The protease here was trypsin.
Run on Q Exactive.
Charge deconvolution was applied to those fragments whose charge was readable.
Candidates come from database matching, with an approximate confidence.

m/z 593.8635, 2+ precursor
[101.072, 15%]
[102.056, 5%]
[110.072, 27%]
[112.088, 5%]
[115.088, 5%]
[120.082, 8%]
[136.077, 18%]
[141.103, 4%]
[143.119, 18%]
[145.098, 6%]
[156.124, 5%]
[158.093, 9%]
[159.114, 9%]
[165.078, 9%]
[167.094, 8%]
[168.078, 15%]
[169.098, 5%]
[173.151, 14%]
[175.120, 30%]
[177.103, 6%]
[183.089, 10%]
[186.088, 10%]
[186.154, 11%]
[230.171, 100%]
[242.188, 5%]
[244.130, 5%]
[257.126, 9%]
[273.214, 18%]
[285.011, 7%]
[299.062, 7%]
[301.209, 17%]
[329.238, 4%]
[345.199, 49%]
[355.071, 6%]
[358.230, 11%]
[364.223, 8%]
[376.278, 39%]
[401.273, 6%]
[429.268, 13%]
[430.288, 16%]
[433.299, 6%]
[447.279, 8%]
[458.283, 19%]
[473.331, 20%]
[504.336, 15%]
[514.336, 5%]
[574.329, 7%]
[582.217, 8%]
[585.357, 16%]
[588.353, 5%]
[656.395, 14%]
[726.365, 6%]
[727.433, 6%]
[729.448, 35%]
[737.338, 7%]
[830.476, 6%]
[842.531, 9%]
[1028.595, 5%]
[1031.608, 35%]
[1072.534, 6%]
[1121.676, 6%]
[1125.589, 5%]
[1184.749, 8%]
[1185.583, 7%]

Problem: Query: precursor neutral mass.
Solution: 1185.712 Da, from (m/z − 1.00728) × 2.

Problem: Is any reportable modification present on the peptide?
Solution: Yes - a TMT 6/10/11-plex tag on the N-terminus and a TMT 6/10/11-plex tag on K7.

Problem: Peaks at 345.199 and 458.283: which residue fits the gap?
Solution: Measured gap 113.084 versus residue mass 113.084: a match to leucine or isoleucine (L/I).

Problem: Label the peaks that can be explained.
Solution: intact tag = 230.17; b1 = 345.20; y1 = 376.28; y5 = 729.45; b2 = 458.28; precursor-NH3(2+) = 585.36; a2 = 430.29; y3 = 504.34; immonium Q = 101.07; int(QGA) = 257.13; y6 = 842.53

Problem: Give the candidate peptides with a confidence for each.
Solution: (tmt)-DLPQGAK(tmt) [high]

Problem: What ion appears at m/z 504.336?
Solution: Assignment for m/z 504.336: y3, i.e. the last 3 residues (GAK), charge 1+.

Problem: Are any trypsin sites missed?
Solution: None present.

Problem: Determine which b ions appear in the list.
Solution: b1 and b2.

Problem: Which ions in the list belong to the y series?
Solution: y1, y3, y5 and y6.